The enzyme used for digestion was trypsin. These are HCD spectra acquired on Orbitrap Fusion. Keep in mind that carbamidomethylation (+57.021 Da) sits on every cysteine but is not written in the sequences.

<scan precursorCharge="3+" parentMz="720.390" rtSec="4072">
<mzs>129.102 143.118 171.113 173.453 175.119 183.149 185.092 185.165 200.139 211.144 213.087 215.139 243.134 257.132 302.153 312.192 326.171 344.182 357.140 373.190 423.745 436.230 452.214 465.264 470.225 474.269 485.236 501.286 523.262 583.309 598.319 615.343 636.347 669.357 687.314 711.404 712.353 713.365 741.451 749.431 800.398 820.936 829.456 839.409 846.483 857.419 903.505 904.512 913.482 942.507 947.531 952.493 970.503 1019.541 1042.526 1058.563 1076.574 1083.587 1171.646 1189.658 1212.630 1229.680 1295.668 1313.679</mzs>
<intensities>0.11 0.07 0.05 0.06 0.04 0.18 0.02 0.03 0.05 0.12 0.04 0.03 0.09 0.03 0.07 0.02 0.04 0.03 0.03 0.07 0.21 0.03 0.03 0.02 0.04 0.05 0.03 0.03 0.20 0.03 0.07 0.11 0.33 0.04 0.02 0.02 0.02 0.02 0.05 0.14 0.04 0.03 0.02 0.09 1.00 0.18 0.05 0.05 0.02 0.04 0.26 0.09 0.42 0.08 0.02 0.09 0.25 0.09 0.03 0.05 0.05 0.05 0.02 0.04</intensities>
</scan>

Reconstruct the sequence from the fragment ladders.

The 3+ precursor ion, m/z 720.390, has neutral mass 2158.148 Da.

y series, reading in from the C-terminus, initial value water plus a proton (19.018):
y1 175.119: +156.101 = R
y3 436.230: +261.111 = a gap (could be F + N, in either order)
y4 523.262: +87.032 = S
y5 636.347: +113.085 = L/I
y6 749.431: +113.084 = L/I
y7 846.483: +97.052 = P
y8 947.531: +101.048 = T
y9 1076.574: +129.043 = E
y10 1189.658: +113.084 = L/I
The gap from the last y ion to the whole peptide (MH+) is 969.50, which corresponds to a gap (residues unknown)

Start at 1.007 (a proton) and follow the b series from the N-terminus:
b2 171.113: +170.106 = a gap (could be A + V, or G + L/I, in either order)
b3 302.153: +131.040 = M
b4 373.190: +71.037 = A
b5 501.286: +128.096 = K
b7 713.365: +212.079 = a gap (could be D + P, in either order)
b9 857.419: +144.054 = a gap (could be G + S, in either order)
b10 970.503: +113.084 = L/I
b11 1083.587: +113.084 = L/I
b12 1212.630: +129.043 = E
b13 1313.679: +101.049 = T

Putting the steps together: (170.106 Da)MAK(212.079 Da)(144.054 Da)LLETPLLS(261.111 Da)R. This is not a full sequence. Read L as L or I.

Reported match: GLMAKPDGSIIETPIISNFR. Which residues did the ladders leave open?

170.106 Da is GL, whose residues add up to 170.106.
212.079 Da is PD, whose residues add up to 212.080.
144.054 Da is GS, whose residues add up to 144.053.
261.111 Da is NF, whose residues add up to 261.111.
Whole peptide: calculated 2158.146 Da, measured 2158.148.

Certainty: 99%
Peak identities:
| m/z | ion |
|---|---|
| 143.118 | a2 |
| 171.113 | b2 |
| 175.119 | y1 |
| 183.149 | internal PI-28 |
| 185.092 | internal PD-28 |
| 200.139 | internal AK |
| 211.144 | internal PI |
| 213.087 | internal PD |
| 215.139 | internal IE-28 |
| 243.134 | internal IE |
| 302.153 | b3 |
| 312.192 | internal TPI |
| 326.171 | internal IET-18 |
| 344.182 | internal IET |
| 357.140 | internal PDGS |
| 373.190 | b4 |
| 423.745 | y7^2 |
| 436.230 | y3 |
| 465.264 | y8-18^2 |
| 470.225 | internal PDGSI |
| 474.269 | y8^2 |
| 501.286 | b5 |
| 523.262 | y4 |
| 583.309 | internal PDGSII |
| 636.347 | y5 |
| 713.365 | b7 |
| 749.431 | y6 |
| 820.936 | y15-18^2 |
| 829.456 | y7-17 |
| 839.409 | b9-18 |
| 846.483 | y7 |
| 857.419 | b9 |
| 942.507 | a10 |
| 947.531 | y8 |
| 952.493 | b10-18 |
| 970.503 | b10 |
| 1058.563 | y9-18 |
| 1076.574 | y9 |
| 1083.587 | b11 |
| 1171.646 | y10-18 |
| 1189.658 | y10 |
| 1212.630 | b12 |
| 1295.668 | b13-18 |
| 1313.679 | b13 |